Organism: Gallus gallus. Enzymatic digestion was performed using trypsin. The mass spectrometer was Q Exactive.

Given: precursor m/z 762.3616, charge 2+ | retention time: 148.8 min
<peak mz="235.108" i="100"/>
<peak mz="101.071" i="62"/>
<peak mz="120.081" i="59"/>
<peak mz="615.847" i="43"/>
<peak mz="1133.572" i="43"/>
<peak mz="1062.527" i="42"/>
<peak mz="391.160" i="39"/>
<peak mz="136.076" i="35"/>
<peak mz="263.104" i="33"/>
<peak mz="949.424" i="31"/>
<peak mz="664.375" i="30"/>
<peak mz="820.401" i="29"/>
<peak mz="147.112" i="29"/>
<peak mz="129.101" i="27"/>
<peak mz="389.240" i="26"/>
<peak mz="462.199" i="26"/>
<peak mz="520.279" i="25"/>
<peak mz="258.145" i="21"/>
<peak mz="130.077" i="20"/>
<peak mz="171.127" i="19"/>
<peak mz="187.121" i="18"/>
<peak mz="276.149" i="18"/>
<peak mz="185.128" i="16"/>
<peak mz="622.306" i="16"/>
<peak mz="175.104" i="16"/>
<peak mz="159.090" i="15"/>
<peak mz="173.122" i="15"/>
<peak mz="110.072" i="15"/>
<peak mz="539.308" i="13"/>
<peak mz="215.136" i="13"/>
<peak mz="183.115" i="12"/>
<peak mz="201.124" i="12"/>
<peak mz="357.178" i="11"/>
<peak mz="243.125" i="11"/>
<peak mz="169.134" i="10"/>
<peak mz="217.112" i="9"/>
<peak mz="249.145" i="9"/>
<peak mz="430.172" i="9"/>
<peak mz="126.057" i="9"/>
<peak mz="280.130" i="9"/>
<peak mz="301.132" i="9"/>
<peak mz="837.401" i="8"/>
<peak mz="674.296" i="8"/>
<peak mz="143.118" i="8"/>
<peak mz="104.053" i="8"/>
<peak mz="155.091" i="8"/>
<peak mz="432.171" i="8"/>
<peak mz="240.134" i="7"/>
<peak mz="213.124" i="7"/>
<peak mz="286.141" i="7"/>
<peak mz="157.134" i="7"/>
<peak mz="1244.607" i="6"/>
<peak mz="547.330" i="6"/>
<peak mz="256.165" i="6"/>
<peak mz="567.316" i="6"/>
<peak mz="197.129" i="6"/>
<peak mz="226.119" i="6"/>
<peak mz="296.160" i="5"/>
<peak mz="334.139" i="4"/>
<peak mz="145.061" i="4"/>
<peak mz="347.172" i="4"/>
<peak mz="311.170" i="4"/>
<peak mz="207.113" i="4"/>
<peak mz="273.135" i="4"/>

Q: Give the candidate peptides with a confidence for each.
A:
1. DFQALENWMLEK, 0.99

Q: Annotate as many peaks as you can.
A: immonium Q at 101.07, immonium M at 104.05, immonium F at 120.08, y1-H2O at 129.10, y1 at 147.11, internal AL-CO at 157.13, immonium W at 159.09, internal AL at 185.13, a2 at 235.11, y2-H2O at 258.15, b2 at 263.10, internal FQA at 347.17, internal LEN at 357.18, y3 at 389.24, b3 at 391.16, internal ENW at 430.17, internal NWM at 432.17, b4 at 462.20, y4 at 520.28, y10-H2O^2+ at 622.31, y6 at 820.40, y8 at 1062.53, y9 at 1133.57, y10-NH3 at 1244.61

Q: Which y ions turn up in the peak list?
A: y1, y3, y4, y6, y8 and y9.

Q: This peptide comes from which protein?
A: Thioredoxin domain-containing protein 5 (RCJMB04_24o2, Q5ZIM7), residues 138 to 149 (other genes whose proteins hold it: 1).